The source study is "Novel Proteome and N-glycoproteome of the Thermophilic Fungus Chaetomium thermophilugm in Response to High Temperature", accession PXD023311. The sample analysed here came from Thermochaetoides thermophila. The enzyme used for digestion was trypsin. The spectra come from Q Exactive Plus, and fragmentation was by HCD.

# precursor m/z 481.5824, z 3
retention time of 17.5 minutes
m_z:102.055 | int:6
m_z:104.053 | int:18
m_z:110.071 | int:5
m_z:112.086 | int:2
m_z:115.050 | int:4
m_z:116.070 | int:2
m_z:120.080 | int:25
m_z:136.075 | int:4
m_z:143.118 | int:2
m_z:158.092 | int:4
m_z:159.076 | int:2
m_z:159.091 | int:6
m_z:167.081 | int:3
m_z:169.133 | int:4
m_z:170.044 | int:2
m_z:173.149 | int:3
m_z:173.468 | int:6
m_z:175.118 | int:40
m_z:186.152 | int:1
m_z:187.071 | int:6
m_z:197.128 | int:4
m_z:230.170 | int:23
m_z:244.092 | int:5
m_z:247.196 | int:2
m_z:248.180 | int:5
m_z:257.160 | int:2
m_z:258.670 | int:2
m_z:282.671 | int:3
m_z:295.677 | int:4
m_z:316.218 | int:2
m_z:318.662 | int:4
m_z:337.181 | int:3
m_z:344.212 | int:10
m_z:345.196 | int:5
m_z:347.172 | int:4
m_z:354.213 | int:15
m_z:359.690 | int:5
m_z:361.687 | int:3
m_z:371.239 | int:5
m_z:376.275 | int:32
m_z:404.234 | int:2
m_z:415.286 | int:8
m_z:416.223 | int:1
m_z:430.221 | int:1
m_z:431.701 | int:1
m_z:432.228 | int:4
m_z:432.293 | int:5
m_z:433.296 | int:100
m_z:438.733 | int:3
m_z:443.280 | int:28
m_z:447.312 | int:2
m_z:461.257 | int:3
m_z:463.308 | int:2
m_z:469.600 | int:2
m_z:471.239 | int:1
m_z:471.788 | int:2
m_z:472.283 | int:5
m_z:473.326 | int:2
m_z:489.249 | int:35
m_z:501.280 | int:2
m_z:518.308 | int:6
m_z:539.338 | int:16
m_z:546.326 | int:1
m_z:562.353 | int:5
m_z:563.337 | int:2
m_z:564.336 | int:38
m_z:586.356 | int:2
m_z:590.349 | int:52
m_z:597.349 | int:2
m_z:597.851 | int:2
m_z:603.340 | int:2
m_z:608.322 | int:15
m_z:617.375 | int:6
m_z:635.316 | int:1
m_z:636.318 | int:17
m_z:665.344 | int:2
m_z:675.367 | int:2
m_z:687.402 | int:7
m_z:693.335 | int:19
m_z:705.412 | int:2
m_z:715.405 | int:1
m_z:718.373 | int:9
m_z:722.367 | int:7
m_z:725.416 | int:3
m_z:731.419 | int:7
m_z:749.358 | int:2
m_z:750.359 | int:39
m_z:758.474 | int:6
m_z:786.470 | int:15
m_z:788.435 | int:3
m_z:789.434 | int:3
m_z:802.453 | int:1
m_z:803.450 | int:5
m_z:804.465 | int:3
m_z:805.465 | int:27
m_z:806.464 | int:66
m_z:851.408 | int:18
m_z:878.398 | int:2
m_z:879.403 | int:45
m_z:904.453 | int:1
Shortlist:
1) [+229.1629]-DSGFGGEMGK[+229.1629] | very high
Modifications: a TMT 6/10/11-plex tag on the N-terminus and a TMT 6/10/11-plex tag on K10 | Formula: C56[13C]8H101N13[15N]2O20S | Calculated mass: 1441.7277 Da | Mass error: -1.6 ppm | Backbone bonds with an ion: 9 of 9 | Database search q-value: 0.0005 | Source protein: aldehyde dehydrogenase (NAD(+)) (CTHT_0001500, G0RZ29) | Location: 449-458 | Protein's organism: Chaetomium thermophilum
Fragment annotation: E immonium (102.055) | M immonium (104.053) | int(GG) (115.050) | F immonium (120.080) | int(GE-CO) (159.076) | int(GE) (187.071) | tag ion (230.170) | int(GGE) (244.092) | y3++ (282.671) | b1 (345.196) | y1 (376.275) | a2 (404.234) | y2-H2O (415.286) | b2 (432.228) | y2 (433.296) | a3 (461.257) | b3-H2O (471.239) | b3 (489.249) | y3-H2O (546.326) | y3 (564.336) | a4 (608.322) | b4 (636.318) | a5 (665.344) | y4-H2O (675.367) | b5 (693.335) | a6 (722.367) | b6 (750.359) | a7 (851.408) | b7 (879.403)